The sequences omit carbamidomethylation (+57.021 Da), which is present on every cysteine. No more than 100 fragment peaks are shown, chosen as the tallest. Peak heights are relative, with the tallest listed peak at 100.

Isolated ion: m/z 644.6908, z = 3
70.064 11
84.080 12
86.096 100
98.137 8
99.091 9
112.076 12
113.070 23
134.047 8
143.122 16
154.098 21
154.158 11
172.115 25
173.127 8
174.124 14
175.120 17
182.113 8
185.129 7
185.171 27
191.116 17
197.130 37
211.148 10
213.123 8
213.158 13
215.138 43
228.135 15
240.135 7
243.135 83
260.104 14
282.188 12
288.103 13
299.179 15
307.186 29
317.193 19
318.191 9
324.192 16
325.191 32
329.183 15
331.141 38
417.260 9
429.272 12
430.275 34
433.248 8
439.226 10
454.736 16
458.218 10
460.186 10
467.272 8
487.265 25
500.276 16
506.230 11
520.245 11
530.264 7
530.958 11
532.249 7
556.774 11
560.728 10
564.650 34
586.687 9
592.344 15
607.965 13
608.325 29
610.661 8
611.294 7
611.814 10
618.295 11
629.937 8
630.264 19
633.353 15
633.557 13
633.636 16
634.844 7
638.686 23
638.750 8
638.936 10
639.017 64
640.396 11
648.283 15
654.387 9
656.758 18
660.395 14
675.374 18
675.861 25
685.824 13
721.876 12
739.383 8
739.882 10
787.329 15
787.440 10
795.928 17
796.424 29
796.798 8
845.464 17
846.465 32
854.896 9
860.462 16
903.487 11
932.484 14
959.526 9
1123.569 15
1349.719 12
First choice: ELVLQAAKEEEEIFRK [good, 90%]
Mods: none
Molecular formula: C86H142N22O28
Calculated monoisotopic mass: 1931.0364 Da
Precursor error: +7.3 ppm
Backbone bonds with an ion: 6 of 15
Residues the ladder does not order: E1-L2, A7-E12, I13-K16
Marked peaks:
84.080,imm K-NH3
86.096,imm L/I
215.138,a2
243.135,b2
282.188,y4++
324.192,b3-H2O
329.183,internal AKE
417.260,internal IFR
433.248,y3-NH3
530.958,y13+++
611.814,b11-H2O++
638.686,parent-H2O+++
639.017,parent-NH3+++
654.387,b6
675.374,y5-NH3
739.383,y12++
739.882,y12++ 13C
795.928,y13++
796.424,y13++ 13C
845.464,y14++
932.484,y7-H2O
1349.719,y11

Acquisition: The sample is from Equus caballus. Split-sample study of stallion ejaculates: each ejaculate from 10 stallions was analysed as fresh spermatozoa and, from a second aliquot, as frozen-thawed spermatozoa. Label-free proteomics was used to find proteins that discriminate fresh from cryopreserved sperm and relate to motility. Conditions of this sample: material: spermatozoa; method: reversed-phase UHPLC, positive ESI, Q-TOF, auto MS/MS, label-free. The proteins underwent trypsin digestion. Precursors were fragmented using CID.